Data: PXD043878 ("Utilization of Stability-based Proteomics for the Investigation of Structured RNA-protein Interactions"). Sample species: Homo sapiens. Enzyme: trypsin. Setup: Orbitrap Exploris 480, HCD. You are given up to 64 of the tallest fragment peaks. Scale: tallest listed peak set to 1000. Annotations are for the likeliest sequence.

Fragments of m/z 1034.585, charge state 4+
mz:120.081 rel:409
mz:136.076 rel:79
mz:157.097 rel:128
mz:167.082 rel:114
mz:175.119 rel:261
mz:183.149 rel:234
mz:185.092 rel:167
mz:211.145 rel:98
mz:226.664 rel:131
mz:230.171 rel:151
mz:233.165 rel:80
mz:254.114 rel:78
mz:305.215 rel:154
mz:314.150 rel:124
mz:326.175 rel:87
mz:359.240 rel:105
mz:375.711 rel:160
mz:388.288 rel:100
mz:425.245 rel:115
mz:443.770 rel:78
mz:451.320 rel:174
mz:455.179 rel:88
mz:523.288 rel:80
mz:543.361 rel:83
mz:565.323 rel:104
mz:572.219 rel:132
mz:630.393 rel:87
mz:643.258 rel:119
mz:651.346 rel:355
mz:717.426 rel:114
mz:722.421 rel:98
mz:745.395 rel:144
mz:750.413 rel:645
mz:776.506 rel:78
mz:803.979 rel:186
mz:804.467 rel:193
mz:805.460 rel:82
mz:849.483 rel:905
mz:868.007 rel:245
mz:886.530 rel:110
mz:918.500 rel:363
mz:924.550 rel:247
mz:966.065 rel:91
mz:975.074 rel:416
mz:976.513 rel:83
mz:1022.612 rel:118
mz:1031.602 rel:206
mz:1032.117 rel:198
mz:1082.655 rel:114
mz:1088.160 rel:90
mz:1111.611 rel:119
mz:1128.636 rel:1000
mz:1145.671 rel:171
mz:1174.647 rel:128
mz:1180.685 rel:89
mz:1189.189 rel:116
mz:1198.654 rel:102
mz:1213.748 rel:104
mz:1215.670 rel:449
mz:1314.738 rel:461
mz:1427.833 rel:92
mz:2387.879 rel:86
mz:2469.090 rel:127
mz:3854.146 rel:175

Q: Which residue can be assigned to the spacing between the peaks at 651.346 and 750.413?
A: The distance between the peaks is 99.067, which fits the residue mass of valine (V), 99.068.

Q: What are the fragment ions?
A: 175.119 [y1], 359.240 [y3], 543.361 [y5], 630.393 [y6], 717.426 [y7], 918.500 [y9], 1128.636 [y11], 1215.670 [y12], 1314.738 [y13], 1427.833 [y14], 523.288 [b2], 651.346 [b3], 750.413 [b4], 849.483 [b5], 1174.647 [b8], 803.979 [b9²⁺], 868.007 [b10²⁺], 924.550 [b11²⁺], 975.074 [b12²⁺], 1088.160 [b14²⁺], 1145.671 [b15²⁺], 1189.189 [b16²⁺], 1111.611 [y11-NH3], 1198.654 [y12-NH3], 966.065 [b12-H2O²⁺], 1022.612 [b13-H2O²⁺], 722.421 [a4], 157.097 [internal SP-CO], 167.082 [internal SP-H2O], 183.149 [internal PL-CO], 185.092 [internal SP], 211.145 [internal PL], 886.530 [internal PLDK[+304.2071]Q], 120.081 [immonium F], 305.215 [intact tag]

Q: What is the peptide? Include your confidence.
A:
#1 [+304.2071]-SMQVVPLDK[+304.2071]QITIIDSPSFIVSPLNSSSALALR [99%]

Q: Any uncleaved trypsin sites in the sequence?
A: Missed cleavages: 1; C-terminal to K9.

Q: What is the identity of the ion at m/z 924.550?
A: m/z 924.550, ion b11²⁺, the first 11 residues (SMQVVPLDKQI), charge 2+.